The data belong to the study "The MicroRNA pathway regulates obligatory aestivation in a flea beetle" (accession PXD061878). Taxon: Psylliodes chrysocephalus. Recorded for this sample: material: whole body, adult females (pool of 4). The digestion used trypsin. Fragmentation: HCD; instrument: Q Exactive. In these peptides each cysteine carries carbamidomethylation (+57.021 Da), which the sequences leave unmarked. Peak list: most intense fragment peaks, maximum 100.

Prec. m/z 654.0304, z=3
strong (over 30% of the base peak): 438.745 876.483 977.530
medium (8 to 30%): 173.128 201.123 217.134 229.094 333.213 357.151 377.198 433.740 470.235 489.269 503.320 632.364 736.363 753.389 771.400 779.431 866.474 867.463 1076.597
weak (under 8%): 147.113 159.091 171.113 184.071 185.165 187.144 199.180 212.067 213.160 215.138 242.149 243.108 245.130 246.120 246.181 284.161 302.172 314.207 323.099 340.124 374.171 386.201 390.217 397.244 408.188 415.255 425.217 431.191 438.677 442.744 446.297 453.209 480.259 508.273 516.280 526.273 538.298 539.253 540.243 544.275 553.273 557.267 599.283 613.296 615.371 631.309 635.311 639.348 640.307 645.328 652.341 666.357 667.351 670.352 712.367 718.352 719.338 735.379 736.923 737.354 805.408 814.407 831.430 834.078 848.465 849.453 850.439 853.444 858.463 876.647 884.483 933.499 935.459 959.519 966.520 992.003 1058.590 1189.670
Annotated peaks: 147.11 y1, 246.18 y2, 333.21 y3, 446.30 y4, 503.32 y5, 632.36 y6, 779.43 y7, 390.22 y7 2+, 876.48 y8, 438.75 y8 2+, 977.53 y9, 489.27 y9 2+, 1076.60 y10, 229.09 b2, 357.15 b3, 470.24 b4, 557.27 b5, 670.35 b6, 771.40 b7, 884.48 b8, 215.14 y4-NH3 2+, 959.52 y9-H2O, 480.26 y9-H2O 2+, 1058.59 y10-H2O, 736.92 y14-H2O 2+, 212.07 b2-NH3, 340.12 b3-NH3, 453.21 b4-NH3, 539.25 b5-H2O, 540.24 b5-NH3, 652.34 b6-H2O, 753.39 b7-H2O, 866.47 b8-H2O, 867.46 b8-NH3, 966.52 b9-NH3, 171.11 internal GL, 173.13 internal IS-CO, 185.17 internal LV-CO, 201.12 internal IS, 213.16 internal LV, 217.13 internal PF-CO, 242.15 internal QI, 243.11 internal NQ, 245.13 internal PF, 284.16 internal SLT-H2O, 302.17 internal SLT, 314.21 internal ISL, 374.17 internal PFE, 415.26 internal ISLT, 431.19 internal PFEG, 544.28 internal PFEGL, 631.31 internal PFEGLS
Candidates:
* NNQISLTLVTPFEGLSVK 0.99
Modifications: none
Molecular formula: C88H146N22O28
Calculated mass: 1959.0677 Da
Share of listed intensity explained: 76%
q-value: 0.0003
Protein match: Apolipophorin (PSYICH_LOCUS3168, A0A9P0CET2)
Position in protein: 3216-3233
Organism: Psylliodes chrysocephalus